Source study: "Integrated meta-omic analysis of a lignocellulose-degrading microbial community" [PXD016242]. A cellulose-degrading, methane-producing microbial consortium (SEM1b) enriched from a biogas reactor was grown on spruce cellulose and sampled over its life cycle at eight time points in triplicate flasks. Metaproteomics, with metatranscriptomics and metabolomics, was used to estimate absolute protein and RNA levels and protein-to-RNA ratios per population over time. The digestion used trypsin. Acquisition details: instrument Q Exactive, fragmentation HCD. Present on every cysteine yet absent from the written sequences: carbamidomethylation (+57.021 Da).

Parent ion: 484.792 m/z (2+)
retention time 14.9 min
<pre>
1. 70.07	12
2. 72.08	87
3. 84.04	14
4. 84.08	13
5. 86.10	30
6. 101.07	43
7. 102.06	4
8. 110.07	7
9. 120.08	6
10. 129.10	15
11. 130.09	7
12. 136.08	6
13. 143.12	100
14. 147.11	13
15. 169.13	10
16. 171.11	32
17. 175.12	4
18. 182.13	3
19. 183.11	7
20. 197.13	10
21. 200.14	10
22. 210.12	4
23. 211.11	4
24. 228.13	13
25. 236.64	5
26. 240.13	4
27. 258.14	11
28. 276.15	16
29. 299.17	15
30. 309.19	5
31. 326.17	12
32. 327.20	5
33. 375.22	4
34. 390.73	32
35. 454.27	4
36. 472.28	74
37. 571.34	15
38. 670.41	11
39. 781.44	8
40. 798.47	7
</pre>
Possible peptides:
1) AVQVVPVEK	99%
PTMs: none
Chemical formula: C44H77N11O13
Calculated monoisotopic mass: 967.5702 Da
Share of listed intensity explained: 88%
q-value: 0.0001
From protein: Heat-inducible transcription repressor HrcA (hrcA, A3DF27)
Position in protein: 137-145
Species: Acetivibrio thermocellus
Observed mass: 967.569 Da
Order not fixed by the main ion series: A1-V2
Annotation:
147.11 → y1
276.15 → y2
375.22 → y3
472.28 → y4
236.64 → y4^2+
571.34 → y5
670.41 → y6
798.47 → y7
171.11 → b2
299.17 → b3
129.10 → y1-H2O
130.09 → y1-NH3
258.14 → y2-H2O
454.27 → y4-H2O
781.44 → y7-NH3
390.73 → y7-H2O^2+
143.12 → a2
169.13 → internal-VP-CO
197.13 → internal-VP
200.14 → internal-VQ-CO
228.13 → internal-VQ
326.17 → internal-PVE
327.20 → internal-VQV
70.07 → P immonium
72.08 → V immonium
84.04 → E-H2O immonium
84.08 → K-NH3 immonium
101.07 → Q immonium
102.06 → E immonium